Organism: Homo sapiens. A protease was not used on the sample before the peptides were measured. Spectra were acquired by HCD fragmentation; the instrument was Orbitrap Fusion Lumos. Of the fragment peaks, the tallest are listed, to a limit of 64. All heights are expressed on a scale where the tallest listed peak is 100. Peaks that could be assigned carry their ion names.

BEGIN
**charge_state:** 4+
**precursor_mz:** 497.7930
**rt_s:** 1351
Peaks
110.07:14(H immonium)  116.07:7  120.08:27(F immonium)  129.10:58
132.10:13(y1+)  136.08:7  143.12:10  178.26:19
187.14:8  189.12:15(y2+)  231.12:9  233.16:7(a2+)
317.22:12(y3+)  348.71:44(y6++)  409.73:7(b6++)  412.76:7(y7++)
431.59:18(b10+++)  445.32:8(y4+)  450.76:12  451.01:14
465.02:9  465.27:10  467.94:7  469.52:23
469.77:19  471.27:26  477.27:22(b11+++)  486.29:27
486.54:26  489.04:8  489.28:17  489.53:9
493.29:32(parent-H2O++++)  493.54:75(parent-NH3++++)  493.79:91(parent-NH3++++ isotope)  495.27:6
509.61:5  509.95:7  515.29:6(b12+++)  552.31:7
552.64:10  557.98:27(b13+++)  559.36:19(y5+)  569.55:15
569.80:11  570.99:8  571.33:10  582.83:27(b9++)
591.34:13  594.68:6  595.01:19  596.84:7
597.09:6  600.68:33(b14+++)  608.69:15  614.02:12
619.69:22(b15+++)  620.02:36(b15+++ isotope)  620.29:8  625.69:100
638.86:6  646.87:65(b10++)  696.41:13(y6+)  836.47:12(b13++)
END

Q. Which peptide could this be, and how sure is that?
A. FLRNMRFAKKHNKKGL (prob. 99%)

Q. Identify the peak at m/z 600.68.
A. It is b14+++ at m/z 600.68: the first 14 residues (FLRNMRFAKKHNKK), charge 3+.

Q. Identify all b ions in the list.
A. b6, b9, b10, b11, b12, b13, b14 and b15.